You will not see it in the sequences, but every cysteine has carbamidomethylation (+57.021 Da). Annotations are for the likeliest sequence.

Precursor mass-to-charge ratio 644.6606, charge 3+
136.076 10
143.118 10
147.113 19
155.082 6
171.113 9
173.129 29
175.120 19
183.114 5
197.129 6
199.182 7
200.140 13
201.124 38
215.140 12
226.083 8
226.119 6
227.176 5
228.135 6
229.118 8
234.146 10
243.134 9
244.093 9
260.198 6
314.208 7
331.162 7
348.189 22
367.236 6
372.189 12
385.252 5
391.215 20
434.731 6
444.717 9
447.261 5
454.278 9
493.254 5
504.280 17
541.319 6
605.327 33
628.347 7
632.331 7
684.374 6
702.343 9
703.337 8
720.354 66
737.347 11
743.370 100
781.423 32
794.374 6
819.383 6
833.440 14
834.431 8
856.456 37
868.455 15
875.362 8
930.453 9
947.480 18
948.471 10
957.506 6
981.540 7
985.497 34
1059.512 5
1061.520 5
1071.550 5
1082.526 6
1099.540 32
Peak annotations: 147.11: y1 +K | 234.15: y2 +S | 348.19: y3 +N | 447.26: y4 +V | 504.28: y5 +G | 605.33: y6 +T | 720.35: y7 +D | 833.44: y8 +I | 947.48: y9 +N | 454.28: b4 | 628.35: b6 +SS | 743.37: b7 +D | 372.19: b7(2+) | 856.46: b8 +L | 985.50: b9 +E | 493.25: b9(2+) | 1099.54: b10 +N | 331.16: y3-NH3 | 702.34: y7-H2O | 930.45: y9-NH3 | 957.51: a9 | 1071.55: a10 | 173.13: TV-CO internal | 183.11: TV-H2O internal | 200.14: NI-CO internal | 201.12: TV internal | 215.14: LE-CO internal | 226.08: EN-H2O internal | 228.14: NI internal | 229.12: DL internal | 243.13: LE internal | 244.09: EN internal
Best match: RPTVSSDLENIDTGVNSK (confidence 99%)
Chemical formula: C79H134N24O32 | Theoretical neutral mass: 1930.9596 Da | Precursor mass error: +0.2 ppm | Share of listed intensity explained: 68% | Bonds covered: 13 of 17 | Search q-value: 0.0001 | Protein's organism: Homo sapiens

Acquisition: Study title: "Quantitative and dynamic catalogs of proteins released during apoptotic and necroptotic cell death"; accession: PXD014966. The specimen is from Homo sapiens. The sample: time: 1 h; method: label-free. The digesting enzyme was trypsin. Ions fragmented via HCD.